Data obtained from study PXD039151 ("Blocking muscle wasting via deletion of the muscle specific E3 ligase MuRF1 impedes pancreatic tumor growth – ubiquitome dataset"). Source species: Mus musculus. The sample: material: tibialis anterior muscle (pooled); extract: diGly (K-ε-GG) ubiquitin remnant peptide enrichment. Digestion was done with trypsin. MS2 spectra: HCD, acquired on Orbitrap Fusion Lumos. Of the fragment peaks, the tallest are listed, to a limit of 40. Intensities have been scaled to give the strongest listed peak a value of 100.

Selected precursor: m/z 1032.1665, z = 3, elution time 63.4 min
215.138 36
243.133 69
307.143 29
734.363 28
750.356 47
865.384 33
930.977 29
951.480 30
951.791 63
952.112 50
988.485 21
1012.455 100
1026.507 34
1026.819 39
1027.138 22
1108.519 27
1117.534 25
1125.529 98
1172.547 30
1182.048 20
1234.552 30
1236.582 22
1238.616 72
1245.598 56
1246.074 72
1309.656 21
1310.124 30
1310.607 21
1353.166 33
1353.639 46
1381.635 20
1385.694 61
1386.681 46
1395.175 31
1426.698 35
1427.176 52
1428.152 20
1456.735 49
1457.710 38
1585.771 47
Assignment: IEFSKEQQEDFKEAFLLFDRTGEC[Carbamidomethyl]K (secure, 99%)
Mods: carbamidomethylation on C24; Chemical formula: C138H208N34O45S; Error: +0.7 ppm; Matched intensity: 66%; Bond coverage: 17 of 24; Organism: Mus musculus; Precursor neutral mass: 3093.478 Da; Order taken from the database: I1-E2, Q7-E9, R20-E23, C24-K25
Matched peaks: a2 at 215.138, b2 at 243.133, y2 at 307.143, b6 at 734.363, y6 at 750.356, y7 at 865.384, y15++ at 930.977, y16++ at 988.485, y8 at 1012.455, prec-NH3+++ at 1026.507, y9-NH3 at 1108.519, y9 at 1125.529, y19-NH3++ at 1172.547, b10 at 1234.552, y20-H2O++ at 1236.582, y10 at 1238.616, y20++ at 1245.598, y21++ at 1309.656, y22++ at 1353.166, a11 at 1353.639, b11 at 1381.635, y11 at 1385.694, y23++ at 1426.698, y12 at 1456.735, y13 at 1585.771